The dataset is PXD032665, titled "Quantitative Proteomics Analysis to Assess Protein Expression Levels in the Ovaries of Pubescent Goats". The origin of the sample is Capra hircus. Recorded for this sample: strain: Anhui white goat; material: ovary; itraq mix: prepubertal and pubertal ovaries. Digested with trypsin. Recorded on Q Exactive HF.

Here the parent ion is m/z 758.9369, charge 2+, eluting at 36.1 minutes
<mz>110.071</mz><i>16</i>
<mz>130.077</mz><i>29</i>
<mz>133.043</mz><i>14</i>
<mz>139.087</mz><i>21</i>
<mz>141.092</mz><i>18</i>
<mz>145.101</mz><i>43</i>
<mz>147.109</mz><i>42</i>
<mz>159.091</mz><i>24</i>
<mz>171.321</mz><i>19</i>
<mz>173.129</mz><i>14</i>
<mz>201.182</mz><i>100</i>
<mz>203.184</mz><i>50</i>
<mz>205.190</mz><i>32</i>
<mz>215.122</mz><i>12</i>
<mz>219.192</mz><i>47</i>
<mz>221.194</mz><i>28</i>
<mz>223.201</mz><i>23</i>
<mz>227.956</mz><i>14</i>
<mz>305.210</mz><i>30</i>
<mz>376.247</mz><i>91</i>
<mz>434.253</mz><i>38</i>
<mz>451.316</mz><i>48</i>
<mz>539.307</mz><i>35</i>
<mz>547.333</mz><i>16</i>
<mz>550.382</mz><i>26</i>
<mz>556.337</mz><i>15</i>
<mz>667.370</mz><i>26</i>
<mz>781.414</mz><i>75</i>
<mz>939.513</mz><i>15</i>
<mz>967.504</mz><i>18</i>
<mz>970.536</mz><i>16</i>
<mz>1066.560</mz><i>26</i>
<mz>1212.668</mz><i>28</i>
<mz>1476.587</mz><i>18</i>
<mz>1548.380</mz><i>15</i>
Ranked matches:
#1 (itraq8)-AYQNWVK(itraq8) (prob. 0.98)
Chemical formula: C57[13C]14H109N17[15N]2O17
Calculated monoisotopic mass: 1515.8659 Da
Cleavages seen: 6 of 6
Neutral mass: 1515.859 Da
Order not fixed by the main ion series: none
Annotated peaks: 376.247 = b1, 781.414 = b4, 451.316 = y1, 539.307 = b2, 305.210 = whole tag, 550.382 = y2, 1066.560 = b6, 667.370 = b3, 159.091 = immonium W, 967.504 = b5